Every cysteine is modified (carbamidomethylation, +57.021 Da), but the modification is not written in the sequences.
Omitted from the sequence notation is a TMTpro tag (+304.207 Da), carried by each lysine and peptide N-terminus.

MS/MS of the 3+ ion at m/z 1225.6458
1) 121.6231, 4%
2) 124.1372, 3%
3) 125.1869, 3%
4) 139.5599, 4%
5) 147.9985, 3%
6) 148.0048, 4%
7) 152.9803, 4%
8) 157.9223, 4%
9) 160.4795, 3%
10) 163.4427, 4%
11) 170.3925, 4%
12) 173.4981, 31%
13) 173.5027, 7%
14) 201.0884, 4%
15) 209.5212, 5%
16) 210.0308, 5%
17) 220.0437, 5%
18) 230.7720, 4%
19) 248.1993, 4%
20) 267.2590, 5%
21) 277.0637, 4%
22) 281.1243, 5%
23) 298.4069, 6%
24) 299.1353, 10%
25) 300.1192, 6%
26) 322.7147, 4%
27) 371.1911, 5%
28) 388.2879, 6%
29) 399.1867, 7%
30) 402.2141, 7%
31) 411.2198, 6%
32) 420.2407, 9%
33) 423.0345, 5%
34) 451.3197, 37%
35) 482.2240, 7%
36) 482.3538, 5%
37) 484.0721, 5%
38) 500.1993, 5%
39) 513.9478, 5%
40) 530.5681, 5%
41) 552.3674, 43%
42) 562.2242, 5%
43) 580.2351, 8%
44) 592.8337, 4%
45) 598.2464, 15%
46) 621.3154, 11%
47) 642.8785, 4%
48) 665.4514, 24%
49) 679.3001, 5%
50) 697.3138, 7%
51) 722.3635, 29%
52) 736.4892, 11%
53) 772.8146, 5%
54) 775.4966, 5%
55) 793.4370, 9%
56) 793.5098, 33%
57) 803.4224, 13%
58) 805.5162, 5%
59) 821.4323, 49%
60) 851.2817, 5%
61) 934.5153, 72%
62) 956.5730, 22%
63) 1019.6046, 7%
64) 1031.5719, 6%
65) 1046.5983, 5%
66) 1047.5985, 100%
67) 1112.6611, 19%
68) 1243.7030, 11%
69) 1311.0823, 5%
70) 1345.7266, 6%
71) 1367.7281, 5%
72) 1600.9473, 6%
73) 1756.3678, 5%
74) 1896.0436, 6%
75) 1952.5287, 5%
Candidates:
1. DSNTVLLPSNPSDVTSMVAQAMGVYGALTK (99%)
Chemical formula: C147[13C]14H266N36[15N]4O52S2 | Monoisotopic mass: 3673.9192 Da | Error: -1.0 ppm | Explained intensity: 66% | Taxon: Rattus norvegicus | Neutral mass: 3673.916 Da
Marked peaks: 281.12 -> int(PSN-H2O), 299.14 -> int(PSN), 300.12 -> int(PSD), 399.19 -> int(PSDV), 420.24 -> b(1), 451.32 -> y(1), 552.37 -> y(2), 598.25 -> int(PSNPSD), 621.32 -> b(3), 665.45 -> y(3), 722.36 -> b(4), 736.49 -> y(4), 775.50 -> y(5)-H2O, 793.44 -> a(5), 793.51 -> y(5), 803.42 -> b(5)-H2O, 821.43 -> b(5), 934.52 -> b(6), 956.57 -> y(6), 1019.60 -> a(7), 1047.60 -> b(7), 1112.66 -> y(8), 1243.70 -> y(9), 1345.73 -> b(10)

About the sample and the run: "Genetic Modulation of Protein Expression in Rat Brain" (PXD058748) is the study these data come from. Species: Rattus norvegicus. The sample: material: whole brain. Protein digestion was performed with trypsin. Spectra from Orbitrap Fusion, fragmentation method HCD.